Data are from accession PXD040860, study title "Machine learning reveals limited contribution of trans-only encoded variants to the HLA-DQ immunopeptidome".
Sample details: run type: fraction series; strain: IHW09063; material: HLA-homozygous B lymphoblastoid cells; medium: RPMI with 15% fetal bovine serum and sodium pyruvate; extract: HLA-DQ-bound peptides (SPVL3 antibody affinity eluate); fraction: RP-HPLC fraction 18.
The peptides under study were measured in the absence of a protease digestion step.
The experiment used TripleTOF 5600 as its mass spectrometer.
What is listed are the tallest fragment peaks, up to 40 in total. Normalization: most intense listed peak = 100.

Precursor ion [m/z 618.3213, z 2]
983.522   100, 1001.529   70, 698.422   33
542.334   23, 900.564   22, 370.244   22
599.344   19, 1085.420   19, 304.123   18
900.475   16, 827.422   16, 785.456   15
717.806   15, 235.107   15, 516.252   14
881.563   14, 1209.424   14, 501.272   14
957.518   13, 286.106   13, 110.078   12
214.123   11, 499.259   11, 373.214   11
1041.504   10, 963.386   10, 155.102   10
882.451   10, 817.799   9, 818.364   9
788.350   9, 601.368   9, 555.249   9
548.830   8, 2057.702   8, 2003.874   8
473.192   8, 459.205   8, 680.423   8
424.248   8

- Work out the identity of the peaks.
  235.107 y2+, 370.244 b3+, 424.248 b4-NH3+, 501.272 b10++, 542.334 b5+, 599.344 b6+, 680.423 b7-H2O+, 698.422 b7+, 785.456 b8+, 882.451 b9-H2O+, 900.475 b9+, 983.522 b10-H2O+, 1001.529 b10+

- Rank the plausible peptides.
  KQIATGVSDTIC
Match confidence: near certain

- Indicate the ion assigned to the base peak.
  The annotation at m/z 983.522 is b10-H2O+, which stands for the first 10 residues (KQIATGVSDT), charge 1+ after loss of water.

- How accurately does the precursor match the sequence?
  We calculate m/z 618.3186, so the error is +4.3 ppm.